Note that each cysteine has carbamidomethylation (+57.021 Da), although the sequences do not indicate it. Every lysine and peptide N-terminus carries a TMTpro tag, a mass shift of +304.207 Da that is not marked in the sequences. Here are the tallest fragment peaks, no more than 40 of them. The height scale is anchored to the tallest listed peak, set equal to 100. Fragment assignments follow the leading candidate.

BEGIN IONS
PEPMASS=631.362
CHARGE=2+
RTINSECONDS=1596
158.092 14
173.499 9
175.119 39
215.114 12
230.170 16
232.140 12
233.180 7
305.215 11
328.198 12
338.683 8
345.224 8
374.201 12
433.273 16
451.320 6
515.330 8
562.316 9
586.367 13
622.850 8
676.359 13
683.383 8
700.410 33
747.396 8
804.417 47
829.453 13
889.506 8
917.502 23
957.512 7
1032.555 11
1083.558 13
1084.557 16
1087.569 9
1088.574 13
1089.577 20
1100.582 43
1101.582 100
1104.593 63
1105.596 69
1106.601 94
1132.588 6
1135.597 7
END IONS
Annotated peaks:
y1 175.119
y2 232.140
y3 345.224
y5 515.330
y6 586.367
y7 700.410
y8 829.453
b1 433.273
b2 562.316
b3 676.359
b4 747.396
b5 804.417
b6 917.502
y1-NH3 158.092
y2-NH3 215.114
y3-NH3 328.198
y7-NH3 683.383
a6 889.506
parent-NH3^2 622.850
tag ion 305.215
Possible identities:
1. QENAGLLGR: 99%
PTMs: only the fixed ones
Elemental formula: C47[13C]7H93N15[15N]2O17
Calculated monoisotopic mass: 1260.7111 Da
Share of listed intensity explained: 37%
Bonds covered: 8 of 8
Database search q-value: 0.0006
Protein match: Coiled-coil domain-containing protein 22 (Ccdc22, P86182)
Protein positions: 615-623
Neutral mass: 1260.709 Da
Stretches of unproven order: none

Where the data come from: The biological material was derived from Rattus norvegicus. Conditions of this sample: material: whole brain. The digest was prepared with trypsin. Acquired on Orbitrap Fusion with HCD.